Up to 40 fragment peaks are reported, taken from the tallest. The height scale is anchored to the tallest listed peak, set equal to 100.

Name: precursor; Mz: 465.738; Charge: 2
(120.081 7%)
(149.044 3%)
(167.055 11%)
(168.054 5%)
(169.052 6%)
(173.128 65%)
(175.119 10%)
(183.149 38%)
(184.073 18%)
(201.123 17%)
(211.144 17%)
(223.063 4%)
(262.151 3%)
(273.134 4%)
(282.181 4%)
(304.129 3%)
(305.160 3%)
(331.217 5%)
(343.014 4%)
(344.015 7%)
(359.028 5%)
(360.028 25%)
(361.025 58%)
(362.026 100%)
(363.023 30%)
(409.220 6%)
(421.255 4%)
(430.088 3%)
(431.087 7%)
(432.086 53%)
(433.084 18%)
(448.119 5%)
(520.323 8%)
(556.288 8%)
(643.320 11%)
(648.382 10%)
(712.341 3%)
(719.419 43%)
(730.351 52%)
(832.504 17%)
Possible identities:
- SLSSFFSR - confident, 99%
Chemical formula: C42H63N11O13
Calculated monoisotopic mass: 929.4607 Da
Intensity explained: 26%
Bonds covered: 6 of 7
Peak identities: y1 175.119, y2 262.151, y3 409.220, y4 556.288, y5 643.320, y6 730.351, b2 201.123, y6-18 712.341, a2 173.128, immonium F 120.081

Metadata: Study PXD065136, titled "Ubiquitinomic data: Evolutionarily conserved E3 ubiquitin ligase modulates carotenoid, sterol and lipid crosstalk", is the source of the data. Organism of origin: Phaffia rhodozyma. Sample details: strain: CBS 6938; material: cells; time: 12 h culture; extract: K-ε-GG ubiquitin remnant peptide enrichment. Proteolysis was carried out with trypsin. Run on Q Exactive HF-X, fragmented with HCD.